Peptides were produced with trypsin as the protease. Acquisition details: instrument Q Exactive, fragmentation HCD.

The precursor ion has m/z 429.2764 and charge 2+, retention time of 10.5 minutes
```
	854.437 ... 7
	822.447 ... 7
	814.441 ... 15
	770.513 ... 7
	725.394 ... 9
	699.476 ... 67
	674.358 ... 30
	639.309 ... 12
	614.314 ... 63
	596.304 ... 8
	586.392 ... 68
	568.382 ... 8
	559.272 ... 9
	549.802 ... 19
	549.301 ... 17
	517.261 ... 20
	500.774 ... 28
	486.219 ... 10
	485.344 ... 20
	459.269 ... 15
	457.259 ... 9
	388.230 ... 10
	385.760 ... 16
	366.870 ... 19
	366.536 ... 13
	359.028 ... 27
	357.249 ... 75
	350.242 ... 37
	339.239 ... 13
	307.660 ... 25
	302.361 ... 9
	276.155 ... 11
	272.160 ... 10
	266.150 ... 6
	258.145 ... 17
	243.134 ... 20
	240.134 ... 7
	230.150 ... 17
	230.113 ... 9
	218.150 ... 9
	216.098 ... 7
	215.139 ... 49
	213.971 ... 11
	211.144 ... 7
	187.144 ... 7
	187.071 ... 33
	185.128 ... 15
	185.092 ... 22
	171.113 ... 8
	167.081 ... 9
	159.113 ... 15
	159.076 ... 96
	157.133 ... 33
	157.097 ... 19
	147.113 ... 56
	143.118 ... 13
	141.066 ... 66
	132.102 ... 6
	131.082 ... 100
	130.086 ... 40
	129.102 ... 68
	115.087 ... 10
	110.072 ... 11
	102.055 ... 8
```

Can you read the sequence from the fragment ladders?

The precursor m/z of 429.2764 at charge 2+ translates to a neutral mass of 856.538 Da.

We read the y series from the C-terminus, starting from water plus a proton (19.018):
y1 147.113: +128.095 = K
y3 357.249: +210.136 = perhaps L/I + P (order unknown)
y4 485.344: +128.095 = K
y5 586.392: +101.048 = T
y6 699.476: +113.084 = L/I
y7 770.513: +71.037 = A
Remaining mass between the last y ion and MH+: 87.03 = S

b series, N-terminal residue first, counted from a proton (1.007):
b2 159.076: +158.069 = perhaps A + S, or G + T (order unknown)
b3 272.160: +113.084 = L/I

Sequence with mass gaps: SALTK[210.136 Da]K. L is written for L/I.

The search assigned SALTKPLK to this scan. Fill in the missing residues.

PL weighs 210.137, for the gap of 210.136.
Total: 856.538 Da calculated, 856.538 Da from the precursor.

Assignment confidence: 0.99
Annotation:
- 147.113: y1+
- 357.249: y3+
- 485.344: y4+
- 586.392: y5+
- 699.476: y6+
- 350.242: y6++
- 770.513: y7+
- 385.760: y7++
- 159.076: b2+
- 272.160: b3+
- 129.102: y1-H2O+
- 130.086: y1-NH3+
- 339.239: y3-H2O+
- 568.382: y5-H2O+
- 141.066: b2-H2O+
- 131.082: a2+
- 157.133: int(AL-CO)
- 185.128: int(AL)
- 187.144: int(LT-CO)
- 211.144: int(PL)
- 215.139: int(LT)
- 230.150: int(TK)